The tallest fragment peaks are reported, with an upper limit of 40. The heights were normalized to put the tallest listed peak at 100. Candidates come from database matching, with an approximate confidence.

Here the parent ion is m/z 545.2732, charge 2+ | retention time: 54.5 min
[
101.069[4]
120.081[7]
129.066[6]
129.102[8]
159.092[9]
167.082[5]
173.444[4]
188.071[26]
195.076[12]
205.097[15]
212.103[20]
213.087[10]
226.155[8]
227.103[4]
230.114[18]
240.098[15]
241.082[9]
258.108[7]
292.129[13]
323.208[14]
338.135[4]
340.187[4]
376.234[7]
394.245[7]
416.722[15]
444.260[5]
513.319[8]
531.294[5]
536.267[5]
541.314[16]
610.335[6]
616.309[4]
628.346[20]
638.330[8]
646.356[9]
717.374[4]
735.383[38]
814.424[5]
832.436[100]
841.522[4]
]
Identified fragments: {"205.097": "y1 +W", "292.129": "y2 +S", "638.330": "y5 +KAF", "735.383": "y6 +P", "832.436": "y7 +P", "416.722": "y7²⁺", "258.108": "b2 +QE", "717.374": "y6-H2O", "814.424": "y7-H2O", "240.098": "b2-H2O", "241.082": "b2-NH3", "338.135": "b3-NH3", "101.069": "a1", "230.114": "a2", "536.267": "p-H2O²⁺", "226.155": "internal PK", "227.103": "internal EP", "323.208": "internal PPK", "394.245": "internal PPKA", "444.260": "internal PKAF", "531.294": "internal PKAFS", "541.314": "internal PPKAF", "628.346": "internal PPKAFS", "120.081": "imm(F)", "159.092": "imm(W)"}
Top hit: QEPPKAFSW (0.99)
Modifications: none; Mass error: +2.5 ppm; Backbone bonds with an ion: 5 of 8; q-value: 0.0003; Source protein: Ras GTPase-activating protein-binding protein 2 (G3BP2, Q9UN86); Order not shown by the fragments: Q1-E2, K5-F7

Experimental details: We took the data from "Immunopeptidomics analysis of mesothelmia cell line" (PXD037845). The sample originates from Homo sapiens. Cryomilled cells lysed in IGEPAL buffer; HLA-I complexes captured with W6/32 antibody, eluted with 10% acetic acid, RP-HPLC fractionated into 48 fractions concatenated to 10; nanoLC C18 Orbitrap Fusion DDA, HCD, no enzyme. The peptides were not produced by a protease digestion step. Data acquired on Orbitrap Fusion.